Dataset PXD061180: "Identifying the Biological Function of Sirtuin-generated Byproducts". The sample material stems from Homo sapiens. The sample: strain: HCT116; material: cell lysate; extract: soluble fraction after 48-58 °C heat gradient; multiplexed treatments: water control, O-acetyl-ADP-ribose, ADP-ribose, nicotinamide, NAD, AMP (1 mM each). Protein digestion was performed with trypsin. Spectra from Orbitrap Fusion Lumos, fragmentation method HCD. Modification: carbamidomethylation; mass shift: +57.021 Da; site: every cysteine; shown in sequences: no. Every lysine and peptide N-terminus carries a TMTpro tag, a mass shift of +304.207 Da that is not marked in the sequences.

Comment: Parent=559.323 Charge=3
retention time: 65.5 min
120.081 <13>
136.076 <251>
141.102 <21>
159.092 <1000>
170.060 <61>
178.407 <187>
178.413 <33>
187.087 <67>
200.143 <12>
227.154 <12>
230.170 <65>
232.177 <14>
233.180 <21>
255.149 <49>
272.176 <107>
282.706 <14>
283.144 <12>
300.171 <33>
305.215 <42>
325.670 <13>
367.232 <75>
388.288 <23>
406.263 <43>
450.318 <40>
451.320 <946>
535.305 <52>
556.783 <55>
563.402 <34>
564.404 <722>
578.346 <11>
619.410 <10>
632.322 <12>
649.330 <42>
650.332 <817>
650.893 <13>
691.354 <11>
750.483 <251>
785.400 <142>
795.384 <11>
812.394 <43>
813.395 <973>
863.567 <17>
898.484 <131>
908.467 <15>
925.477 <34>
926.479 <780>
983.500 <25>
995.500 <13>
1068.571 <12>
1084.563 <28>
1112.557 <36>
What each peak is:
- y1, 451.32
- y2, 564.40
- y2²⁺, 282.71
- y3, 750.48
- y4, 863.57
- b1, 406.26
- b2, 535.31
- b3, 650.33
- b4, 813.40
- b5, 926.48
- b6, 1112.56
- y3-NH3²⁺, 367.23
- b3-H2O, 632.32
- b4-H2O, 795.38
- b5-H2O, 908.47
- a4, 785.40
- a5, 898.48
- a6, 1084.56
- int(LW-CO), 272.18
- int(LW), 300.17
- immonium Y, 136.08
- immonium W, 159.09
- whole tag, 305.22
Suggested sequence: TEDYLWLK
Chance of being right: 99%
Mods: only the fixed ones | Chemical formula: C67[13C]14H124N12[15N]4O21 | Theoretical neutral mass: 1674.9478 Da | Share of listed intensity explained: 87% | Cleavages seen: 7 of 7 | Measured neutral mass: 1674.947 Da